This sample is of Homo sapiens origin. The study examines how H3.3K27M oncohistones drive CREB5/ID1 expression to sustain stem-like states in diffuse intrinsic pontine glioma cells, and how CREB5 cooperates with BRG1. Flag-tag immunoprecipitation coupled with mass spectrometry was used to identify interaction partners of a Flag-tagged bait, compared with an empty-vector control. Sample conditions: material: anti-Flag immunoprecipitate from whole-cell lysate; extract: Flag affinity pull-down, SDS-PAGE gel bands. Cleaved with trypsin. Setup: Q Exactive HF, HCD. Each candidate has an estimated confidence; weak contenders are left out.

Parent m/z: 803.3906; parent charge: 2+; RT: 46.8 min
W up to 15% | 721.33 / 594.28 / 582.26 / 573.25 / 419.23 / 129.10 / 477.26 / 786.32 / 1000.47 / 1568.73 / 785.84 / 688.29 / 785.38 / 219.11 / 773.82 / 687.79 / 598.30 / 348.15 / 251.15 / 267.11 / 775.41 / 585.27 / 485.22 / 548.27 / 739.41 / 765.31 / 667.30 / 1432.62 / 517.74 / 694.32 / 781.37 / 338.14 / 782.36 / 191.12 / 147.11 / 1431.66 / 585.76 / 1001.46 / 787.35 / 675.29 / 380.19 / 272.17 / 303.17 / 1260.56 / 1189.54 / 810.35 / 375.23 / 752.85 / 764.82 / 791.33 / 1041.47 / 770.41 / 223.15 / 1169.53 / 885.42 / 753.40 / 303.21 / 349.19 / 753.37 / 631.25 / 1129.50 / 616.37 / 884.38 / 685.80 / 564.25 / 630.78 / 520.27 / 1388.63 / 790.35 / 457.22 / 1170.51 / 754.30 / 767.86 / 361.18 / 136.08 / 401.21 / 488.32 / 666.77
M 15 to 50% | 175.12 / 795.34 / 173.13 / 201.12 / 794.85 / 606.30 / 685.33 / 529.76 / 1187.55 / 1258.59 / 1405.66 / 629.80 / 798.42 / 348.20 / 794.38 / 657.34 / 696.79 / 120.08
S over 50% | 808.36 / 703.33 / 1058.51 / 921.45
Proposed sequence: TVFAEHISDEC(pam)KR
Confidence in the match: 0.90
Competing matches: none in contention
PTMs: propionamide on C11
Formula: C68H108N20O23S
Calculated mass: 1604.7617 Da
Precursor error: +3.1 ppm
Share of listed intensity explained: 69%
Protein match: Large ribosomal subunit protein uL3 (RPL3, P39023)
Position in protein: 104-116
Observed mass: 1604.767 Da
Stretches of unproven order: T1-V2
Fragment matches:
120.08,Imm-F
173.13,a2
175.12,y1
191.12,internal FA-CO
201.12,b2
219.11,internal FA
223.15,internal HI-CO
251.15,internal HI
267.11,internal EH
303.21,y2
338.14,internal AEH
348.20,b3
419.23,b4
477.26,y3
485.22,internal FAEH
520.27,a5
529.76,y8²⁺
548.27,b5
585.27,y9-H2O²⁺
585.76,y9-NH3²⁺
594.28,y9²⁺
606.30,y4
629.80,y10²⁺
657.34,a6
685.33,b6
694.32,y11-H2O²⁺
703.33,y11²⁺
721.33,y5
790.35,y6-H2O
794.38,precursor-H2O²⁺
798.42,b7
808.36,y6
921.45,y7
1000.47,b9
1041.47,y8-NH3
1058.51,y8
1169.53,y9-H2O
1170.51,y9-NH3
1187.55,y9
1258.59,y10
1388.63,y11-NH3
1405.66,y11
1431.66,b12